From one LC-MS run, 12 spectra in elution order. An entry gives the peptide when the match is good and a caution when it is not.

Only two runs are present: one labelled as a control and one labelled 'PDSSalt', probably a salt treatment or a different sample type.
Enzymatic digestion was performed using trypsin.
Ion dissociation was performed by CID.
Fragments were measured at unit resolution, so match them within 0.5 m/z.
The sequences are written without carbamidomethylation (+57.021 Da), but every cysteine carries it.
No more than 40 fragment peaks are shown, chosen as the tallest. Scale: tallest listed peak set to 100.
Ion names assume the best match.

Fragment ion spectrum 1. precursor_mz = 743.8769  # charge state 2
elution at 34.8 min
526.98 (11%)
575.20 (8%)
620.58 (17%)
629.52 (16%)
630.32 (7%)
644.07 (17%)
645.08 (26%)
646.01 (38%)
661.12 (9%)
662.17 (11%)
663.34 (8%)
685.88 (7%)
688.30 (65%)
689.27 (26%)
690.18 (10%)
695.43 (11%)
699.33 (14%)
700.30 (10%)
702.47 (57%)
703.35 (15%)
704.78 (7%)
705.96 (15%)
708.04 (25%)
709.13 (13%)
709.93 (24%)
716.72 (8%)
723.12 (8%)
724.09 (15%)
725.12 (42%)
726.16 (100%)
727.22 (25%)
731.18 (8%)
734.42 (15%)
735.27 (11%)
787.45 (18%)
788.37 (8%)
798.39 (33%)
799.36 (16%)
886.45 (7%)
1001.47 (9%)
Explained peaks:
mz,ion
688.30,y6
787.45,y7
886.45,y8
1001.47,y9
629.52,y11++
699.33,b6
798.39,b7
734.42,p-H2O++
689.27,y6 isotope
788.37,y7 isotope
799.36,b7 isotope
Sequences that fit:
1. VEQQDVVPSEEVK isolated at M+1	85%

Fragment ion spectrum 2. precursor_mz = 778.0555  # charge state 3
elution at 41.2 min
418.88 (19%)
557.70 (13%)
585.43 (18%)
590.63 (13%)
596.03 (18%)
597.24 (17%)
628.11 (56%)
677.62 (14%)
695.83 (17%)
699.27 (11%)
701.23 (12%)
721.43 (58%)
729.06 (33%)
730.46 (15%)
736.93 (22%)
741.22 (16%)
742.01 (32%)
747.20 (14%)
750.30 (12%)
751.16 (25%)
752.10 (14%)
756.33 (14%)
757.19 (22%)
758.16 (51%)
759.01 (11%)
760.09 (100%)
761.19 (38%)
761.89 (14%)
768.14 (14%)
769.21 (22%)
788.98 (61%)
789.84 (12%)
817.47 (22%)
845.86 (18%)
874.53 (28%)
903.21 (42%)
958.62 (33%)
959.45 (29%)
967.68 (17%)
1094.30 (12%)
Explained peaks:
mz,ion
628.11,y13++
788.98,y17++
817.47,y18++
845.86,y19++
874.53,y20++
903.21,y21++
721.43,y24+++
585.43,b6
699.27,b8
756.33,b9
760.09,b18++
Sequences that fit:
1. AVLDEGGGGPPGAPN[Deamidated]GGDAAVATRPK	70%

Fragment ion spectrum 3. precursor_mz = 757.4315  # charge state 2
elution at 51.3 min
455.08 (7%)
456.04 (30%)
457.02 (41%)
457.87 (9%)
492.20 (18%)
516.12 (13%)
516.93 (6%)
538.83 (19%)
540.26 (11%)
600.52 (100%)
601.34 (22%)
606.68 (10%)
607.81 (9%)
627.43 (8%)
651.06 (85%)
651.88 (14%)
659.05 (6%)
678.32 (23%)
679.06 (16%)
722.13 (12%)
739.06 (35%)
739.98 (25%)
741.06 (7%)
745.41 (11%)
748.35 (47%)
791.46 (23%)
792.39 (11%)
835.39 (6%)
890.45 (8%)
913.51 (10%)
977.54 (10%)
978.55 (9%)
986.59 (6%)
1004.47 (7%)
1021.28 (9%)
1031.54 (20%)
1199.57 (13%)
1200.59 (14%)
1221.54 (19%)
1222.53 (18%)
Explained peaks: none
Sequences that fit: no reliable match

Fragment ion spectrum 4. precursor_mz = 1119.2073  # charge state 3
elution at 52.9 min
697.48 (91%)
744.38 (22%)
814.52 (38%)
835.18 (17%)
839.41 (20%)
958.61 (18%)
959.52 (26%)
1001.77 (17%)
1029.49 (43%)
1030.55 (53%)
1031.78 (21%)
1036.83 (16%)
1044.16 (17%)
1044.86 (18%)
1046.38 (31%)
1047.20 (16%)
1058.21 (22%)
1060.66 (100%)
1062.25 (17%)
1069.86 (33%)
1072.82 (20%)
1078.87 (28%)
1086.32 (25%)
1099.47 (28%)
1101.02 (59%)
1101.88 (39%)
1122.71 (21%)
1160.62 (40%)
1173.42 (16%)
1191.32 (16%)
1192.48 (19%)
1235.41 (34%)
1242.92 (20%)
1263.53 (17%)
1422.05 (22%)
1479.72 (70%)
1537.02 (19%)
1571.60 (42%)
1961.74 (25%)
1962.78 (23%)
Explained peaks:
mz,ion
697.48,y14++
1060.66,y21++
1160.62,y23++
1422.05,y27++
1571.60,y30++
1235.41,b11
1961.74,b18
1078.87,b20++
1962.78,b18 isotope
Sequences that fit:
1. NVAIDDDEYSLPQDDEAAPPPPAAAPEKPPPK isolated at M+1	60%

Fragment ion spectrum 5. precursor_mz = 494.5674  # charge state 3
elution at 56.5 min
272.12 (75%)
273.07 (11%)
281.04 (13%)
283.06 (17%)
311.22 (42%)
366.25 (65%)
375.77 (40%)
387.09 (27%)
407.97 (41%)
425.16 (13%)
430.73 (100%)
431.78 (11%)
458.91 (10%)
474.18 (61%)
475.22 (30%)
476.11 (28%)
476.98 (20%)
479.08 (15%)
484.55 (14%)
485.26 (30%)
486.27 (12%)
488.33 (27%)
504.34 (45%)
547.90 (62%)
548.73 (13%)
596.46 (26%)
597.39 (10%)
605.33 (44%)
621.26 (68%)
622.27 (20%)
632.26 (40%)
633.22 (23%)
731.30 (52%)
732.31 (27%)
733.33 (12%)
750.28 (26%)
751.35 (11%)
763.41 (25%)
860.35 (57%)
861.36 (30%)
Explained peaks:
mz,ion
272.12,y2
387.09,y3
474.18,y4
621.26,y5
311.22,y5++
750.28,y6
375.77,y6++
425.16,y7++
485.26,b4
632.26,b5
731.30,b6
366.25,b6++
860.35,b7
430.73,b7++
504.34,b8++
547.90,b9++
605.33,b10++
596.46,b10-H2O++
488.33,p-H2O+++
486.27,b4 isotope
622.27,y5 isotope
732.31,b6 isotope
751.35,y6 isotope
861.36,b7 isotope
Sequences that fit:
1. HEFAFVEFSDPR isolated at M+1	99%

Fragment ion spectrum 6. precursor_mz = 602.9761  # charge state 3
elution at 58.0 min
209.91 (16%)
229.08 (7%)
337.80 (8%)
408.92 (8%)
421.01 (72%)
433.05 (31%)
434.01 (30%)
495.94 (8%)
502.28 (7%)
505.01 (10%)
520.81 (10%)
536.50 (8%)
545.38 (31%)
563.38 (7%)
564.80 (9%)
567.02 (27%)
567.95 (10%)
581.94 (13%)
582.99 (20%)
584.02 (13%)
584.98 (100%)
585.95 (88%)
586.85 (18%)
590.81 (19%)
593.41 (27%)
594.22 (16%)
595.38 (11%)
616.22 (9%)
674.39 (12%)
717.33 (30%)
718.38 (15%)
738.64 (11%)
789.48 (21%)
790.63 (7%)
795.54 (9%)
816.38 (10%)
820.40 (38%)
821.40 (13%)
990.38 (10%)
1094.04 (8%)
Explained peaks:
mz,ion
616.22,y6
717.33,y7
816.38,y8
408.92,y8++
789.48,y16++
229.08,b2
990.38,b10
495.94,b10++
545.38,b11++
738.64,b15++
536.50,b11-H2O++
718.38,y7 isotope
Sequences that fit:
1. DLGGTSTTQEVTDAVIAK isolated at M+1	60%

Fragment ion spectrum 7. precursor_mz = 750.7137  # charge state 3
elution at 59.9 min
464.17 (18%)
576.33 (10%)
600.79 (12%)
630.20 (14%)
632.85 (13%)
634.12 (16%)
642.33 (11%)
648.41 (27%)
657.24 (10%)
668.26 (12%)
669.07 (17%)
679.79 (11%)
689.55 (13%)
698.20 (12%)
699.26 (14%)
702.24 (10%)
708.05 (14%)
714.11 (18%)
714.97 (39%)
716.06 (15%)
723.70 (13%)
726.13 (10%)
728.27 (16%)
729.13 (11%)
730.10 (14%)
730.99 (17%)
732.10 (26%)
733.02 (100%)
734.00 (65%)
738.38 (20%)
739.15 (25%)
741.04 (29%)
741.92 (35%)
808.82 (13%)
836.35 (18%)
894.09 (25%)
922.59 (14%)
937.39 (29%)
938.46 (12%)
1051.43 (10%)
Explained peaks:
mz,ion
464.17,y4
634.12,y6
836.35,y8
937.39,y9
576.33,y11++
632.85,y12++
689.55,y13++
600.79,b11++
657.24,b12++
708.05,b13++
808.82,b15++
894.09,b17++
922.59,b18++
648.41,b12-H2O++
938.46,y9 isotope
Sequences that fit:
1. IQTDKDN[Deamidated]GIITITDSGIGMTR	55%
2. IQ[Deamidated]TDKDNGIITITDSGIGMTR	10%
Too few site-determining ions to place the modification firmly.

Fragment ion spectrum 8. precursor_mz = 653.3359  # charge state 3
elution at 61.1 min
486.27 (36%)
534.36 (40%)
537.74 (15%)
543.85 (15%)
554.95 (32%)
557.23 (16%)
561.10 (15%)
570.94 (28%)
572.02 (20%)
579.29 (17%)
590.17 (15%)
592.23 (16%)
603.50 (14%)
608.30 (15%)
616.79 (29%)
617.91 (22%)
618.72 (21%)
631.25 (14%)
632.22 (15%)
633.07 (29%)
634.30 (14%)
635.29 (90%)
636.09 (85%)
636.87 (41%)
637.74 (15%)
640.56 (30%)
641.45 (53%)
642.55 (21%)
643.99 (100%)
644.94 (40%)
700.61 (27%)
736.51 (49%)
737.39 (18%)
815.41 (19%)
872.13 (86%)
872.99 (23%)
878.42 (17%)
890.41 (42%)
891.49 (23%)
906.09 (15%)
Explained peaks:
mz,ion
486.27,y4
534.36,y11++
890.41,b8
543.85,b10++
579.29,b11++
736.51,b15++
557.23,y5 or b5-H2O
906.09,b18++ or y18-H2O++
891.49,b8 isotope
Sequences that fit:
1. QFLGESEVPVADGAAPEIK isolated at M+1	60%

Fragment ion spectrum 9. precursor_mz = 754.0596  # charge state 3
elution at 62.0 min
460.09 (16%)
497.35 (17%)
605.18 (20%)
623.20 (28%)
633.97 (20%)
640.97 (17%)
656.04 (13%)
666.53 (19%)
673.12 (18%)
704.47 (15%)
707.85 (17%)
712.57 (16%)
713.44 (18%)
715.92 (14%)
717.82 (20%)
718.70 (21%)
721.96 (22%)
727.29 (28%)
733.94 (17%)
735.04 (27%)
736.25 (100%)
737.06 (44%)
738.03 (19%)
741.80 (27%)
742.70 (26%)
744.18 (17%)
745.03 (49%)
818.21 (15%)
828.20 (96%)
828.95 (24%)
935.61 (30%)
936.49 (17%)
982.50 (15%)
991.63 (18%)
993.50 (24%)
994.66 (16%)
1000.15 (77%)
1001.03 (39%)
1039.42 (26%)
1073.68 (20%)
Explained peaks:
mz,ion
993.50,y9
497.35,y9++
666.53,y12++
828.20,y15++
935.61,y17++
1000.15,y18++
1073.68,y19++
605.18,b5
633.97,b11++
818.21,b15++
994.66,y9 isotope
Sequences that fit:
1. IFESQPLLHSNPSALSEYVK isolated at M+1	90%

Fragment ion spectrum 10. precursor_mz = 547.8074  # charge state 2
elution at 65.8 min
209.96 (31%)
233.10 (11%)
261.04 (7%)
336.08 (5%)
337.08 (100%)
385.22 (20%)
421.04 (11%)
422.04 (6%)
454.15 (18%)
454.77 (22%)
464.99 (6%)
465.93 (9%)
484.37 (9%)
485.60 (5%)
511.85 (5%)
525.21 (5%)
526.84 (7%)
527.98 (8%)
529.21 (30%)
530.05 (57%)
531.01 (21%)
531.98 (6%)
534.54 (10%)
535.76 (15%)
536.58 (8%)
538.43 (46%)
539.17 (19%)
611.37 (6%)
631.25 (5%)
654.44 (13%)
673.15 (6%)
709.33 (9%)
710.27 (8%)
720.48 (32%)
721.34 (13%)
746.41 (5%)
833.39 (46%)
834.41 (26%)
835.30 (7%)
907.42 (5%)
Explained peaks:
mz,ion
385.22,y3
484.37,y4
631.25,y5
746.41,y6
833.39,y7
261.04,b2
709.33,b6
233.10,a2
538.43,p-H2O++
834.41,y7 isotope
Sequences that fit:
1. FLSDFVPLR isolated at M+1	99%

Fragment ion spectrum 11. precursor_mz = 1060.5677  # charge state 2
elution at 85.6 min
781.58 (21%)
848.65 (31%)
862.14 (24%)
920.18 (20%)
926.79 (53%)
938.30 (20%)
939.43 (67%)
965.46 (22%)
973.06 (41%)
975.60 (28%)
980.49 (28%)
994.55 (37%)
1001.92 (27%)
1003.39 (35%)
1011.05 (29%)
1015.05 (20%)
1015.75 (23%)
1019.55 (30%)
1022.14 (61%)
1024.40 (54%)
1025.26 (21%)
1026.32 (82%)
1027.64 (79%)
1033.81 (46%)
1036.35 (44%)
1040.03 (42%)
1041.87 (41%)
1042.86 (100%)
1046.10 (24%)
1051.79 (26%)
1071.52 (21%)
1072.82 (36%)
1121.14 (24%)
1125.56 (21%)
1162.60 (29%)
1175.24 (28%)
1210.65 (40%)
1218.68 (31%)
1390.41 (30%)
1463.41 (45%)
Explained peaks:
mz,ion
939.43,y9
1026.32,y10
1210.65,y12
1024.40,y20++
781.58,b8
980.49,b10
1015.75,y20-H2O++
1162.60,b12-H2O
Sequences that fit:
1. APLVVSTLQAISGLGDSSFEK isolated at M+1	70%

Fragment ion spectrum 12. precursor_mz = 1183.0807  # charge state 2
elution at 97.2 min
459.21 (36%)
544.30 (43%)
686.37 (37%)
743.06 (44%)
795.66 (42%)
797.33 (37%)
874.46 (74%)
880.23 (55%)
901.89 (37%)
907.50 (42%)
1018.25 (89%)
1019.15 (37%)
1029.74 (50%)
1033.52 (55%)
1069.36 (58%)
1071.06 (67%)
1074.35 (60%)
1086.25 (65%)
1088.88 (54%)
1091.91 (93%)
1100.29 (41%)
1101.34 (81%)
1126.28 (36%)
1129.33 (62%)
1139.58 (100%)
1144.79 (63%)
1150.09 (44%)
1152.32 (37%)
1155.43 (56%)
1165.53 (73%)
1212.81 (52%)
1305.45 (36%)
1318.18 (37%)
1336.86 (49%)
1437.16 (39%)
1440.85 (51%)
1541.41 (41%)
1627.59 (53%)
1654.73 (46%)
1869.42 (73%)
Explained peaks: none
Sequences that fit: no reliable match